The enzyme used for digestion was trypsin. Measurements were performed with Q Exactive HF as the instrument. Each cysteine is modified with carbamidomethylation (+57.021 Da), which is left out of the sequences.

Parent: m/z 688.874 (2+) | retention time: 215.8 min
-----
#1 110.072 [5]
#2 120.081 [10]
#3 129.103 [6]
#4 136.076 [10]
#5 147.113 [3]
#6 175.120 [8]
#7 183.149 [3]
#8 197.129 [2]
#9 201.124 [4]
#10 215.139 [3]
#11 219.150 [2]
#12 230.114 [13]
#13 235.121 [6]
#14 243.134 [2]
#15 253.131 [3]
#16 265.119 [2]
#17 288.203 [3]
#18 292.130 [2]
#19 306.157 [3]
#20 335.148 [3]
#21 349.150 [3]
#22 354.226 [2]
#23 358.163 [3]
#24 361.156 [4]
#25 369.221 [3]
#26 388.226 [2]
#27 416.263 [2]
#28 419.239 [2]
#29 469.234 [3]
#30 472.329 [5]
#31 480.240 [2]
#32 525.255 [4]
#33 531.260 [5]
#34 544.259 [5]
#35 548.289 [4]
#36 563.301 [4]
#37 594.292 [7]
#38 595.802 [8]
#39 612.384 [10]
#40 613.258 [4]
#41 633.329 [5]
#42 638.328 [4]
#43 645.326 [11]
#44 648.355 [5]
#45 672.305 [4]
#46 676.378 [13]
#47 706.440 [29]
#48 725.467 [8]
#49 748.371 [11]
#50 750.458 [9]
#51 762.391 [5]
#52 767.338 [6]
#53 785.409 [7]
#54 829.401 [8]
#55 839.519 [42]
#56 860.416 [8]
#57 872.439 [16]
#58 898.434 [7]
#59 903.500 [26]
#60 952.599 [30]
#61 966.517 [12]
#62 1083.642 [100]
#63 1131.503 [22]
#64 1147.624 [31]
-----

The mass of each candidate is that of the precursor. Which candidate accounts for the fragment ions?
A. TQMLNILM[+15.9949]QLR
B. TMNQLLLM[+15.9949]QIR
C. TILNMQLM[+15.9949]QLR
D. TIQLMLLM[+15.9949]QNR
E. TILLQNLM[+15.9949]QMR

The answer is A, TQMLNILM[+15.9949]QLR. Matched fragment ions of the b and y series: 9 for A, 5 for B, 7 for C, 2 for D and 4 for E.

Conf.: 99%
Assigned peaks: 175.120 [y1], 230.114 [b2], 288.203 [y2], 361.156 [b3], 416.263 [y3], 563.301 [y4], 612.384 [y5-CH4SO], 676.378 [y5], 725.467 [y6-CH4SO], 903.500 [y7], 952.599 [y8-CH4SO], 1083.642 [y9-CH4SO], 1147.624 [y9]